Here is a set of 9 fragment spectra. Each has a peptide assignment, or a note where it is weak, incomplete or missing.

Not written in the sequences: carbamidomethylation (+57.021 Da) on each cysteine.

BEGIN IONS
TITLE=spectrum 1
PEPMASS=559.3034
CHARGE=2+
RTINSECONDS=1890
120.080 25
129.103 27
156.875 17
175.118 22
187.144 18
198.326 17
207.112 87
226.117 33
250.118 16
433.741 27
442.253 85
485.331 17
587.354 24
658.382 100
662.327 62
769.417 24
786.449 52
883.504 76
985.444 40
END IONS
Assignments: 175.118 = y1 | 587.354 = y5 | 658.382 = y6 | 786.449 = y7 | 883.504 = y8 | 442.253 = y8²⁺ | 769.417 = y7-NH3 | 433.741 = y8-NH3²⁺ | 207.112 = a2 | 226.117 = int PQ | 120.080 = immonium F
Sequences that fit:
1. SFPQAGEILR	0.99
PTMs: none
Mass error: -0.5 ppm
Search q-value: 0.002

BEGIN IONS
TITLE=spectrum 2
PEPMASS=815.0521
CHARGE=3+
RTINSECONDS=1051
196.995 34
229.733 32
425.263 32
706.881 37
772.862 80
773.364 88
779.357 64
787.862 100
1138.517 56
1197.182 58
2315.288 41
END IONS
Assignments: nothing assigned
Sequences that fit: no reliable match

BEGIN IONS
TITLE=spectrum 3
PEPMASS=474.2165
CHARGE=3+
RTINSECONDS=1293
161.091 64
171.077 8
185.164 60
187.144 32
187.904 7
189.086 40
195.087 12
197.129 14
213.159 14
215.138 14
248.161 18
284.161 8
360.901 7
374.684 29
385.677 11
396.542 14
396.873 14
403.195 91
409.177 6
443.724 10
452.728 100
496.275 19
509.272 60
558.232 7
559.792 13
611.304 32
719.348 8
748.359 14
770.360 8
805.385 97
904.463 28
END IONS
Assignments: 748.359 = y6 | 374.684 = y6²⁺ | 805.385 = y7 | 403.195 = y7²⁺ | 452.728 = y8²⁺ | 443.724 = y8-H2O²⁺
Sequences that fit:
1. QQEMVGDETLDR	0.55
2. something else	0.45

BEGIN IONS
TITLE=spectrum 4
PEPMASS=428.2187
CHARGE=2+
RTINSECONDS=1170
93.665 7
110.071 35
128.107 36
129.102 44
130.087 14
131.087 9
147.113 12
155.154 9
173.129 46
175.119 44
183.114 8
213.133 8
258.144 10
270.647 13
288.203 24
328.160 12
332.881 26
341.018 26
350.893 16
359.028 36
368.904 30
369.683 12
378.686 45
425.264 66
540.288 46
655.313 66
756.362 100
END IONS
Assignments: 175.119 = y1 | 288.203 = y2 | 425.264 = y3 | 540.288 = y4 | 270.647 = y4²⁺ | 655.313 = y5 | 328.160 = y5²⁺ | 756.362 = y6 | 378.686 = y6²⁺ | 369.683 = y6-H2O²⁺ | 183.114 = b2-H2O | 173.129 = a2 | 110.071 = immonium H
Sequences that fit:
1. VTDDHIR	0.99
PTMs: none
Mass error: -2.1 ppm
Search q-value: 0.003

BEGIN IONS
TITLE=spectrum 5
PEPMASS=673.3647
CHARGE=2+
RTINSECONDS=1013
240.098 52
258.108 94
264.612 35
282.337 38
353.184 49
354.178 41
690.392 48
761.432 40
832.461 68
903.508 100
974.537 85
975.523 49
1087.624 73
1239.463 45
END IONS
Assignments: 690.392 = y7 | 761.432 = y8 | 832.461 = y9 | 903.508 = y10 | 974.537 = y11 | 1087.624 = y12 | 258.108 = b2 | 240.098 = b2-H2O | 353.184 = b3-H2O
Sequences that fit:
1. EQIAAAAAASGRTK as its M+1 isotope	0.90
PTMs: none
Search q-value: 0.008

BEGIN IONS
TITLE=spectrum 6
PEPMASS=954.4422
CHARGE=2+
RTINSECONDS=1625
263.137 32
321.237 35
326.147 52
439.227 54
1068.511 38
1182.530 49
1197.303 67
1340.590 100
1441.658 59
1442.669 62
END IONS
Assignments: nothing assigned
Sequences that fit: no peptide assigned

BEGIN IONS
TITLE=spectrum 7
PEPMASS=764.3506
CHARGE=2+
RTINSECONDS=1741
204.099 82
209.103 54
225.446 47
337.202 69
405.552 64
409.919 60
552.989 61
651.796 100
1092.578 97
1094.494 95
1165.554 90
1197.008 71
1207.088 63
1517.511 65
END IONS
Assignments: 1094.494 = b13
Sequences that fit:
1. GGNFGGRGGYGGGGGGSR as its M+1 isotope	0.40
2. something else	0.60

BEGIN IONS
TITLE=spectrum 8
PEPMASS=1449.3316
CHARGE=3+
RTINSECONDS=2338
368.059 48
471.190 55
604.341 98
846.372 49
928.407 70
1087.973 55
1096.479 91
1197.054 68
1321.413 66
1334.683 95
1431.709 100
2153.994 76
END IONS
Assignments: 1431.709 = b13 | 1087.973 = y19-H2O²⁺
Sequences that fit:
1. IVNNAFDQNKISSIEMVSYEM(ox)DEN(deam)KSTNFVNSDTVFAK	0.10
2. IVNNAFDQNKISSIEMVSYEM(ox)DENKSTN(deam)FVNSDTVFAK	0.10
3. IVNNAFDQNKISSIEMVSYEM(ox)DENKSTNFVN(deam)SDTVFAK	0.10
4. IVN(deam)NAFDQNKISSIEMVSYEM(ox)DENKSTNFVNSDTVFAK	0.05
5. something else	0.65

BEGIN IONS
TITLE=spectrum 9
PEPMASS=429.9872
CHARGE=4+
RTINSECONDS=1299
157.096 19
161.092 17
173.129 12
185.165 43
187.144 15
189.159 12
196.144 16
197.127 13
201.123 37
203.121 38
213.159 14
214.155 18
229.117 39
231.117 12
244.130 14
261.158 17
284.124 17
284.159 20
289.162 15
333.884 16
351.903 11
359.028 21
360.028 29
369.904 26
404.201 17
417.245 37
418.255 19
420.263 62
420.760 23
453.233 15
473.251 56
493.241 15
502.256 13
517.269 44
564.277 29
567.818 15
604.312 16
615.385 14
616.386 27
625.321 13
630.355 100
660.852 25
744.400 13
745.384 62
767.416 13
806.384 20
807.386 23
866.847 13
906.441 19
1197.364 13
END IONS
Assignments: 493.241 = y4 | 564.277 = y5 | 567.818 = y10²⁺ | 625.321 = y11²⁺ | 660.852 = y12²⁺ | 473.251 = y13³⁺ | 502.256 = y14³⁺ | 213.159 = b2 | 185.165 = a2
Sequences that fit:
1. VLSPADKTNVKAAW(diox)GK	0.35
2. something else	0.65

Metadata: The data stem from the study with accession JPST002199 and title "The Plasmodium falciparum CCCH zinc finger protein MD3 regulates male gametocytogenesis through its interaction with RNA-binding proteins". Digestion protease: trypsin. The technique used to fragment the peptides was HCD.